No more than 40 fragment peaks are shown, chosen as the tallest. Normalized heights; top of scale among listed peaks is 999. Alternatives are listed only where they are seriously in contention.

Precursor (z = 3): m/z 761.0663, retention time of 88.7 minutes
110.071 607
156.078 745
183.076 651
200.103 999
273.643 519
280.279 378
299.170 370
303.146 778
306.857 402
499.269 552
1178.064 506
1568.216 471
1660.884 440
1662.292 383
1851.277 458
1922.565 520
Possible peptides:
1) AQVVVMQHPSVITAGYTPVFH	probable, 90%
Formula: C105H161N27O28S | Calculated mass: 2280.1725 Da | Mass error: +2.0 ppm | Explained intensity: 54% | Bond coverage: 5 of 20 | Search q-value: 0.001 | Residues whose order the peaks leave open: A1-Q2, V4-T17, P18-V19
Matched peaks: y(1) at 156.078 | y(2) at 303.146 | y(4) at 499.269 | b(2) at 200.103 | b(3) at 299.170 | b(2)-NH3 at 183.076 | imm(H) at 110.071

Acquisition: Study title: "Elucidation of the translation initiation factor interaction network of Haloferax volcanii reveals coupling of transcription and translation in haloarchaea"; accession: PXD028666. The analysed material came from Haloferax volcanii. Nickel-chelating Sepharose affinity eluates dialyzed, trypsin digested, C18 desalted; nanoLC on 50 cm C18 column, Orbitrap Velos Pro, data-dependent CID or HCD MS/MS; Proteome Discoverer SEQUEST search. Sample conditions: material: cytoplasmic extract, nickel affinity eluate; extract: His6-tag co-affinity isolation, tryptic digest. Protein digestion was performed with trypsin. MS2 spectra: HCD, acquired on LTQ Orbitrap Velos.